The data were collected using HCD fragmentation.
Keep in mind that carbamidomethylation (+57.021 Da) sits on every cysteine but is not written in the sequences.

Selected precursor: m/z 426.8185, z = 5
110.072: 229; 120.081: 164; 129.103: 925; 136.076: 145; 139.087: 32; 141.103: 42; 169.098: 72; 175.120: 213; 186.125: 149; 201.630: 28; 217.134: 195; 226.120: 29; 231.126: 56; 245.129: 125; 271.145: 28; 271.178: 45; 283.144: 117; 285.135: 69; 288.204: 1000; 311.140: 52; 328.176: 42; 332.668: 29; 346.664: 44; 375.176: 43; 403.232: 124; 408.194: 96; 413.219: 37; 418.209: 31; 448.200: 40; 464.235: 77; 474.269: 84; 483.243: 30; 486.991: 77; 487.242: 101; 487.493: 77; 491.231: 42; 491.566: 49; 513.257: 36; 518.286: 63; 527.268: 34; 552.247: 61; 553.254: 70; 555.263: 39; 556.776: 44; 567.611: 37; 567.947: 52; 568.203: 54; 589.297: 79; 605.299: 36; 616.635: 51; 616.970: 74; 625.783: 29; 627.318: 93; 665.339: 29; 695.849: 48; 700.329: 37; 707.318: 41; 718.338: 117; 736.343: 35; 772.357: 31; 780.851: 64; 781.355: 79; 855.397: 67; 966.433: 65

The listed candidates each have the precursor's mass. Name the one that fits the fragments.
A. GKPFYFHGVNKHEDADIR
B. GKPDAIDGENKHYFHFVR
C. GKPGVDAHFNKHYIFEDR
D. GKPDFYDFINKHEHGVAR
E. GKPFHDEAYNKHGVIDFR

GKPFYFHGVNKHEDADIR, listed as A. Series b and y, matched ions: 14 for A, 4 for B, 3 for C, 4 for D and 4 for E.

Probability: 0.99
Matched peaks: 110.07: immonium H, 120.08: immonium F, 136.08: immonium Y, 169.10: b2-NH3, 175.12: y1, 186.13: b2, 217.13: int. PF-CO, 245.13: int. PF, 271.18: y2-NH3, 283.14: int. FY-CO, 285.14: int. FH, 288.20: y2, 311.14: int. FY, 403.23: y3, 408.19: int. PFY, 413.22: b4-NH3, 448.20: int. YFH, 464.24: y12³⁺, 474.27: y4, 483.24: y8-H2O²⁺, 513.26: y13³⁺, 555.26: int. PFYF, 567.61: y14³⁺, 567.95: y14³⁺ iso1, 589.30: y5, 616.64: y15³⁺, 616.97: y15³⁺ iso1, 627.32: y11²⁺, 695.85: y12²⁺, 700.33: y6-H2O, 718.34: y6, 855.40: y7